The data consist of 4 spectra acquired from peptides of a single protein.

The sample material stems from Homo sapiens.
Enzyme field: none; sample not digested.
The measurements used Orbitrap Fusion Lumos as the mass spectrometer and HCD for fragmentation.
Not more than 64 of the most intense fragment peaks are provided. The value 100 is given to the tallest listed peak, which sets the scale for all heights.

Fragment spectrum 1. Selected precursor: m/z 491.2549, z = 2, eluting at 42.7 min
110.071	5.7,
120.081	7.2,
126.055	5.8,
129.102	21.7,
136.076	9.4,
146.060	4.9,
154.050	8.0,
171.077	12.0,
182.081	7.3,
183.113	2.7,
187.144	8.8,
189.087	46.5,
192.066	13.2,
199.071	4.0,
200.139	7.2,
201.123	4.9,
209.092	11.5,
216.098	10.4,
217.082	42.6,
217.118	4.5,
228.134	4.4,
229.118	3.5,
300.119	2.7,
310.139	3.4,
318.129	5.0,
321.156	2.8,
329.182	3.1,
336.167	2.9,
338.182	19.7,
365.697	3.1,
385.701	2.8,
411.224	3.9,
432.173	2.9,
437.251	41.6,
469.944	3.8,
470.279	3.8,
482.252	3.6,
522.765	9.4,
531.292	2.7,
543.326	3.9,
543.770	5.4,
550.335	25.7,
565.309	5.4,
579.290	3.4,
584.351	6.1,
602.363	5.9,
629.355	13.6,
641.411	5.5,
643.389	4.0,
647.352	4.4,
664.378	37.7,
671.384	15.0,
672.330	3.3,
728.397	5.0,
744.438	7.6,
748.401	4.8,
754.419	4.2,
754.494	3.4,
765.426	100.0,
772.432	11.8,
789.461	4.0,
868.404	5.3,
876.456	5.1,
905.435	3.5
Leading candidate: SETNIVRY
Estimated confidence: confident, 99%
Matched peaks: 136.076 imm(Y); 182.081 y1; 189.087 a2; 199.071 b2-H2O; 200.139 internal NI-CO; 216.098 internal TN; 217.082 b2; 228.134 internal NI; 300.119 b3-H2O; 318.129 b3; 321.156 y2-NH3; 329.182 internal TNI; 338.182 y2; 432.173 b4; 437.251 y3; 482.252 prec-H2O++; 550.335 y4; 647.352 y5-NH3; 664.378 y5; 748.401 y6-NH3; 765.426 y6; 876.456 y7-H2O

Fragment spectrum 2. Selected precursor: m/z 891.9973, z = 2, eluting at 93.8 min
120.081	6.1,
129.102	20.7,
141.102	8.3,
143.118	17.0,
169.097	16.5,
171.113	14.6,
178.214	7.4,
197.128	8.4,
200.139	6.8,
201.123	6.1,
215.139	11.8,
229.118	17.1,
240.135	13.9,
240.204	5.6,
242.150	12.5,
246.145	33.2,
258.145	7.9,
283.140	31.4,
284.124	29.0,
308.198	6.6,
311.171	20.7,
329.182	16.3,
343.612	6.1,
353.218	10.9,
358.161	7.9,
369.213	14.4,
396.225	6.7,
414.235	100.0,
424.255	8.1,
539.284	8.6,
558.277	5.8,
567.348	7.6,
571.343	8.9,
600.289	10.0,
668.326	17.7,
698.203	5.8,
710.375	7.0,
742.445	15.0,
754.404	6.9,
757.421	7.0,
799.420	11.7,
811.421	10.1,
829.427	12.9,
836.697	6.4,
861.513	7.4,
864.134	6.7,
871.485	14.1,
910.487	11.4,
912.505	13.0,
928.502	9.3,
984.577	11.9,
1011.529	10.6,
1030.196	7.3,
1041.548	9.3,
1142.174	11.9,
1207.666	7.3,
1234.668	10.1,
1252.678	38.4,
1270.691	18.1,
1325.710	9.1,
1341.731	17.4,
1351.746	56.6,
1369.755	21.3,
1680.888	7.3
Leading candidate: GLASIDELIEKTVPANI
Estimated confidence: confident, 99%
Matched peaks: 141.102 internal PA-CO; 143.118 a2; 169.097 internal PA; 171.113 b2; 197.128 internal VP; 201.123 internal SI; 229.118 y2-NH3; 240.135 internal EK-H2O; 242.150 b3; 246.145 y2; 258.145 internal EK; 283.140 internal PAN; 311.171 b4-H2O; 329.182 b4; 358.161 internal IDE; 369.213 internal TVPA; 396.225 y4-H2O; 414.235 y4; 424.255 b5-H2O; 539.284 b6-H2O; 668.326 b7-H2O; 742.445 y7; 799.420 b8; 871.485 y8; 912.505 b9; 984.577 y9; 1041.548 b10; 1252.678 b12-H2O; 1270.691 b12; 1341.731 y12; 1351.746 b13-H2O; 1369.755 b13

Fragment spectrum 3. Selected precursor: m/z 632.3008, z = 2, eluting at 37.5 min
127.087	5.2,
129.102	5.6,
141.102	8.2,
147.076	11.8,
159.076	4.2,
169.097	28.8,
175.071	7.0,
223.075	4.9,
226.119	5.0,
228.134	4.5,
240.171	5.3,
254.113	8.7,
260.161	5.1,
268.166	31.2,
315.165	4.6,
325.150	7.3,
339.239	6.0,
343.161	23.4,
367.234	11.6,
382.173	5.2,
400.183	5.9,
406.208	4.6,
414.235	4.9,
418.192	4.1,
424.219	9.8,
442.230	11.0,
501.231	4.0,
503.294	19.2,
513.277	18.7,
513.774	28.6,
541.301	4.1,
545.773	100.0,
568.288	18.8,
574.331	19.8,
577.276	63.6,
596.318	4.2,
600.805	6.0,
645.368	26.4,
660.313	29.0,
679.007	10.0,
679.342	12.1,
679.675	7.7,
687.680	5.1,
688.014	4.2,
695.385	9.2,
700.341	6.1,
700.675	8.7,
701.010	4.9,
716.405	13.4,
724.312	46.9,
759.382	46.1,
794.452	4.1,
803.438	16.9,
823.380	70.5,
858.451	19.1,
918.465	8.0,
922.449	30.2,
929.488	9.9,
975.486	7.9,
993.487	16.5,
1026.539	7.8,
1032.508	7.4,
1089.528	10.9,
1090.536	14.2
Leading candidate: SSGGGDSAAAGASRL
Estimated confidence: confident, 99%
Matched peaks: 147.076 a2; 175.071 b2; 503.294 y5; 574.331 y6; 645.368 y7; 716.405 y8; 803.438 y9; 918.465 y10; 975.486 y11; 1032.508 y12; 1089.528 y13; 1090.536 y13 iso1

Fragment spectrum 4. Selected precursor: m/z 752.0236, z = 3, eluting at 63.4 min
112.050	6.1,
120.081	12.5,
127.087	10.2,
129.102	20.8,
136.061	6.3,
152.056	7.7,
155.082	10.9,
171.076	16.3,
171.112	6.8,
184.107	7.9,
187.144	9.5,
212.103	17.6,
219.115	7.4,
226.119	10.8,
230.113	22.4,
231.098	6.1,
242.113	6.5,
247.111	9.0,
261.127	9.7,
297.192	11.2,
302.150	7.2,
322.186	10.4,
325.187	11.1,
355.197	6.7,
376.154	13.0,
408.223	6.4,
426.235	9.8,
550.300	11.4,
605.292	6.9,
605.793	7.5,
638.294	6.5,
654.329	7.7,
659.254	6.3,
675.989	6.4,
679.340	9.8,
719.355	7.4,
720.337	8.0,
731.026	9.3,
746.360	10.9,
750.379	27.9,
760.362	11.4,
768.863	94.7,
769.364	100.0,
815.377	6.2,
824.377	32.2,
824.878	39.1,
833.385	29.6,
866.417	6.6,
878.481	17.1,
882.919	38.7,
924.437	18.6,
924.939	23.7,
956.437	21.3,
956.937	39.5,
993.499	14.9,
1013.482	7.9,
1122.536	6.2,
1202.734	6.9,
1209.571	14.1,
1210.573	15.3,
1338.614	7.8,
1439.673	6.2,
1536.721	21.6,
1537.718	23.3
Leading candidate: AGTLM[+15.9949]VEPTESEDKAELDRF
Estimated confidence: confident, 99%
Matched peaks: 120.081 imm(F); 212.103 b3-H2O; 219.115 y3++; 230.113 b3; 231.098 internal TE; 247.111 internal M[+15.9949]V; 261.127 internal LM[+15.9949]; 322.186 y2; 325.187 b4-H2O; 376.154 internal M[+15.9949]VE; 426.235 b5-CH4SO; 550.300 y4; 605.292 y10++; 605.793 y10++ iso1; 659.254 internal PTESED; 679.340 y5; 720.337 y12++; 750.379 y6; 768.863 y13++; 769.364 y13++ iso1; 824.377 y14-H2O++; 824.878 y14-NH3++; 833.385 y14++; 878.481 y7; 882.919 y15++; 924.437 y16-CH4SO++; 924.939 y16-CH4SO++ iso1; 956.437 y16++; 956.937 y16++ iso1; 993.499 y8; 1122.536 y9; 1209.571 y10; 1210.573 y10 iso1; 1338.614 y11; 1439.673 y12; 1536.721 y13; 1537.718 y13 iso1

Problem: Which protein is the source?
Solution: Glycine dehydrogenase (decarboxylating), mitochondrial (GLDC, P23378).

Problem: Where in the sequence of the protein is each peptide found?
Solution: SSGGGDSAAAGASRL (38-52), GLASIDELIEKTVPANI (83-99), SETNIVRY (530-537), AGTLMVEPTESEDKAELDRF (900-919).

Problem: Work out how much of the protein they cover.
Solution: 6% of the sequence (60 out of 1020 residues).